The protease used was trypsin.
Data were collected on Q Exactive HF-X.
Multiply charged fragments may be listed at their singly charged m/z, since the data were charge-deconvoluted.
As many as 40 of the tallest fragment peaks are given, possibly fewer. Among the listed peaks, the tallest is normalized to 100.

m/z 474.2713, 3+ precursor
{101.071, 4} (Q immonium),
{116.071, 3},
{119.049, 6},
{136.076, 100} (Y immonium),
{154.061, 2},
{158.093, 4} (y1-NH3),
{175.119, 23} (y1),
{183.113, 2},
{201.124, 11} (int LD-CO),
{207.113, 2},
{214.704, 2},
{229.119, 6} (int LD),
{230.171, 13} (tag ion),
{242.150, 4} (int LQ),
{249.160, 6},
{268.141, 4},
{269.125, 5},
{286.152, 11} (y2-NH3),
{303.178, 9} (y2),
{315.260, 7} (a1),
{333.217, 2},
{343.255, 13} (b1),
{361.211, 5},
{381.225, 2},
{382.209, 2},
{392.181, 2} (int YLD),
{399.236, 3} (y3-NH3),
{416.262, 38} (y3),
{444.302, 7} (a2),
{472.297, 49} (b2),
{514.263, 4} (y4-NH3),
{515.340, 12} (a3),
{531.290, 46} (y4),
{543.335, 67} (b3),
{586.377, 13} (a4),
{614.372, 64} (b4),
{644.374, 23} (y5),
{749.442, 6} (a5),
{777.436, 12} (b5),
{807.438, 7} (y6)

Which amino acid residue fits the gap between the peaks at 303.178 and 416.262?
The observed gap, 113.084, agrees with the residue mass of leucine or isoleucine (L/I), 113.084.

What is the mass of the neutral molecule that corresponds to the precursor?
It comes to 1419.792 Da, via (m/z − 1.00728) × 3.

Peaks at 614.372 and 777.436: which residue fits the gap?
Between the peaks lies a gap of 163.064, matching tyrosine (Y), for which the residue mass is 163.063.

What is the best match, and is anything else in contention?
- [+229.1629]-LEAAYLDLQR	0.99

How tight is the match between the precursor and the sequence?
-0.3 ppm, based on a calculated m/z of 474.2714.